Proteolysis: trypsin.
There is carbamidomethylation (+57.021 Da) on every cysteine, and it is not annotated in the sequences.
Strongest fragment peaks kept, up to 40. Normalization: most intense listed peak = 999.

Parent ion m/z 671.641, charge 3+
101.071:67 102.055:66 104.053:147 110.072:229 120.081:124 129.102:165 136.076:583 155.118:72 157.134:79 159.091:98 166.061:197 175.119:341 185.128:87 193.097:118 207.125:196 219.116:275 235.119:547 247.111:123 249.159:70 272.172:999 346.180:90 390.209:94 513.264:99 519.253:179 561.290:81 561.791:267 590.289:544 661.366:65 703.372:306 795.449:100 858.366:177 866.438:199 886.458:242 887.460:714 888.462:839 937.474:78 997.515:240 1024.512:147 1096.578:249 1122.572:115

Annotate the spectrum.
{"y1 +R": 175.119, "y3 +QS": 390.209, "y4 +E": 519.253, "y5 +A": 590.289, "y6 +L": 703.372, "y7 +Y": 866.438, "y8 +A": 937.474, "y9 +S": 1024.512, "b8": 858.366, "Q immonium": 101.071, "E immonium": 102.055, "M immonium": 104.053, "Y immonium": 136.076}

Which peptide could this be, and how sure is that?
MPAISDQDMSAYLAEQSR
Estimated probability: 0.99

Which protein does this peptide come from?
Plexin-A1 (Plxna1, P70206), residues 1821 to 1838.

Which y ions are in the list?
y1, y3, y4, y5, y6, y7, y8 and y9.